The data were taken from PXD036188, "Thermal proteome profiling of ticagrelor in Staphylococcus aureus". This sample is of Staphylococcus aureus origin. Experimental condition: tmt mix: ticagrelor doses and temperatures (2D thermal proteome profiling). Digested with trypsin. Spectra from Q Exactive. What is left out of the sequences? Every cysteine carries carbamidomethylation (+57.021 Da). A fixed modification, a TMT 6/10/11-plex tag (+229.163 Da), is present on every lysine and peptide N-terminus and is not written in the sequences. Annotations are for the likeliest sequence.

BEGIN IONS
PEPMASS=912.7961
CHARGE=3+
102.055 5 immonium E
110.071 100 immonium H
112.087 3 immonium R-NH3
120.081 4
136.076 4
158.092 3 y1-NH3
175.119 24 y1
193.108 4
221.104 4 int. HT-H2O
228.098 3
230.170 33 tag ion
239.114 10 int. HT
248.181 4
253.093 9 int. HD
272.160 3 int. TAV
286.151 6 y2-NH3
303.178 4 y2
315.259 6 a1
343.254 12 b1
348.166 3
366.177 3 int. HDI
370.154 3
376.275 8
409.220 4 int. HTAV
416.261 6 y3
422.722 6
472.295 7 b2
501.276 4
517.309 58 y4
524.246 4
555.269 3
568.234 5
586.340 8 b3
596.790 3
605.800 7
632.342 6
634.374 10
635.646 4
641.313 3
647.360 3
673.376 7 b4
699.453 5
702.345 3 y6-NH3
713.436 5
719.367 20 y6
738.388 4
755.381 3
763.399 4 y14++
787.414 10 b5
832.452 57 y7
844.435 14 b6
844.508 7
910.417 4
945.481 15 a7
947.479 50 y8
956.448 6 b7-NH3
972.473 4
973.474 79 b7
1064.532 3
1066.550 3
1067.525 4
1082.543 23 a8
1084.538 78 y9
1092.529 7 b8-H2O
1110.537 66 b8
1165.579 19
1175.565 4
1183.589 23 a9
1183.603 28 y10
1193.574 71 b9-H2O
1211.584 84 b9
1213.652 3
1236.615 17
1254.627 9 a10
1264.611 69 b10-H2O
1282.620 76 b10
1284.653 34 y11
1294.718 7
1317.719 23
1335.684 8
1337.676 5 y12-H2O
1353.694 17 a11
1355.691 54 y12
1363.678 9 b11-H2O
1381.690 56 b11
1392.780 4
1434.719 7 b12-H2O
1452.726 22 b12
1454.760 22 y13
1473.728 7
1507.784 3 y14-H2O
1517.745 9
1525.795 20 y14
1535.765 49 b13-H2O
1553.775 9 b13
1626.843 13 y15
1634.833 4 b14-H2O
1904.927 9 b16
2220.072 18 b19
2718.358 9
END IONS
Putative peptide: LENSNGEHTAVATVHDISDTIQR, confident, 99%
Mods: only the fixed ones
Formula: C111[13C]4H187N34[15N]O42
Calculated monoisotopic mass: 2735.3677 Da
Precursor mass error: -0.5 ppm
Matched intensity: 86%
Bonds covered: 21 of 22
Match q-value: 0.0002
From protein: ATP-dependent Clp protease ATP-binding subunit ClpL (clpL, Q99R88)
Position in protein: 372-394
Taxon: Staphylococcus aureus
Measured neutral mass: 2735.366 Da
Order not shown by the fragments: S18-D19